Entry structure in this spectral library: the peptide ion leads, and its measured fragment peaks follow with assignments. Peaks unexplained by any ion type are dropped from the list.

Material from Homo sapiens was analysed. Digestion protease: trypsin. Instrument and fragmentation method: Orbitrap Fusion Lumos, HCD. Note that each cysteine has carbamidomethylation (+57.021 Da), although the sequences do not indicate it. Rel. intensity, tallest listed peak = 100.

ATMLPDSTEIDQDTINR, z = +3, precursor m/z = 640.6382
1. 173.092,11 "b2"
2. 175.119,13 "y1"
3. 185.092,8 "int PD-CO"
4. 213.087,17 "int PD"
5. 244.093,8 "int DQ"
6. 286.122,70 "b3-H2O"
7. 289.162,22 "y2"
8. 300.119,19 "int PDS"
9. 304.133,21 "b3"
10. 364.688,7 "y6-H2O^2"
11. 389.222,10 "a4"
12. 402.246,18 "y3"
13. 417.217,12 "b4"
14. 503.294,49 "y4"
15. 530.210,27 "int PDSTE"
16. 618.321,64 "y5"
17. 643.294,13 "int PDSTEI"
18. 729.354,24 "y6-NH3"
19. 743.346,13 "y13-H2O^2"
20. 746.379,50 "y6"
21. 752.350,26 "y13^2"
22. 843.395,8 "y7-H2O"
23. 844.383,15 "y7-NH3"
24. 861.406,100 "y7"
25. 928.408,10 "b9-H2O"
26. 946.419,10 "b9"
27. 974.490,42 "y8"
28. 1103.532,19 "y9"
29. 1204.580,8 "y10"
30. 1291.611,13 "y11"
31. 1406.639,12 "y12"
P(correct): 99%

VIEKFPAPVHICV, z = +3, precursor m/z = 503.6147
1. 185.165,79 "a2"
2. 213.160,23 "b2"
3. 278.117,16 "y2"
4. 334.188,27 "int PVH"
5. 357.713,21 "b6^2"
6. 362.694,19 "y6^2"
7. 371.229,16 "int IEK"
8. 387.203,13 "int EKF-H2O"
9. 405.214,37 "int EKF"
10. 447.272,23 "int PVHI"
11. 518.298,15 "int IEKF"
12. 528.260,24 "y4"
13. 607.302,13 "int PVHIC"
14. 615.358,21 "int PAPVHI"
15. 617.367,35 "b5"
16. 724.381,100 "y6"
17. 892.470,75 "y8"
18. 1039.538,26 "y9"
P(correct): 99%

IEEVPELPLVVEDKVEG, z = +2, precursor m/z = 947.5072
1. 199.108,6 "int PE-CO"
2. 201.123,10 "int EV-CO"
3. 215.139,30 "a2"
4. 227.102,27 "int PE"
5. 229.118,6 "int EV"
6. 243.134,71 "b2"
7. 259.092,11 "int EE"
8. 310.212,9 "int PLV"
9. 340.150,6 "int EEV-H2O"
10. 340.186,31 "int PEL"
11. 358.161,10 "int EEV"
12. 372.176,100 "b3"
13. 409.281,10 "int PLVV"
14. 443.250,6 "a4"
15. 471.244,11 "b4"
16. 472.242,8 "int VEDK"
17. 649.391,27 "int PELPLV"
18. 653.350,12 "int PLVVED"
19. 676.314,9 "y6"
20. 712.383,7 "y13^2"
21. 775.384,6 "y7"
22. 874.452,7 "y8"
23. 1084.586,41 "y10"
24. 1197.665,9 "y11"
25. 1423.765,89 "y13"
P(correct): 99%

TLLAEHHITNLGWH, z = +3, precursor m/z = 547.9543
1. 156.077,41 "y1"
2. 159.092,9 "immonium W"
3. 173.092,6 "int AE-CO"
4. 187.144,100 "a2"
5. 201.087,6 "int AE"
6. 215.139,30 "b2"
7. 338.146,4 "int AEH"
8. 342.156,7 "y2"
9. 399.178,9 "y3"
10. 451.230,4 "int LAEH"
11. 489.252,5 "y8^2"
12. 512.262,4 "y4"
13. 557.781,12 "y9^2"
14. 626.304,4 "y5"
15. 657.820,19 "y11^2"
16. 705.854,5 "y12-NH3^2"
17. 714.362,40 "y12^2"
18. 727.351,16 "y6"
19. 822.424,4 "y7-H2O"
20. 840.435,11 "y7"
21. 977.493,14 "y8"
P(correct): 99%

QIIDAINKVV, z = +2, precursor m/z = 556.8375
1. 118.086,14 "y1"
2. 214.155,100 "a2"
3. 217.155,17 "y2"
4. 224.140,21 "b2-H2O"
5. 228.135,12 "int IN"
6. 229.118,20 "int ID"
7. 242.150,48 "b2"
8. 243.145,48 "int NK"
9. 300.156,22 "int IDA"
10. 338.208,15 "b3-NH3"
11. 342.214,15 "int NKV"
12. 345.250,13 "y3"
13. 452.251,13 "b4-H2O"
14. 453.235,27 "b4-NH3"
15. 459.293,19 "y4"
16. 489.293,42 "b9-H2O^2"
17. 523.288,27 "b5-H2O"
18. 524.274,34 "b5-NH3"
19. 547.833,30 "precursor-H2O^2"
20. 636.372,34 "b6-H2O"
21. 643.415,18 "y6"
22. 750.415,27 "b7-H2O"
23. 758.441,32 "y7"
24. 871.525,40 "y8"
25. 878.510,23 "b8-H2O"
P(correct): 99%

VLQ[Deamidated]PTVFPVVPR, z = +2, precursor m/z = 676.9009
1. 120.081,9 "immonium F"
2. 171.113,5 "int PT-CO"
3. 173.128,4 "int TV-CO"
4. 175.119,4 "y1"
5. 181.097,5 "int PT-H2O"
6. 185.165,32 "a2"
7. 199.108,9 "int PT"
8. 201.123,3 "int TV"
9. 213.160,37 "b2"
10. 215.139,3 "int LQ[Deamidated]-CO"
11. 243.134,4 "int LQ[Deamidated]"
12. 272.172,9 "y2"
13. 280.166,8 "int PTV-H2O"
14. 298.176,8 "int PTV"
15. 342.202,10 "b3"
16. 357.719,4 "y6^2"
17. 445.245,6 "int PTVF"
18. 506.303,44 "y9^2"
19. 567.361,65 "y5"
20. 714.430,55 "y6"
21. 813.498,20 "y7"
22. 914.546,14 "y8"
23. 993.588,3 "y9-H2O"
24. 1011.598,100 "y9"
25. 1122.628,4 "y10-H2O"
26. 1140.639,16 "y10"
P(correct): 99%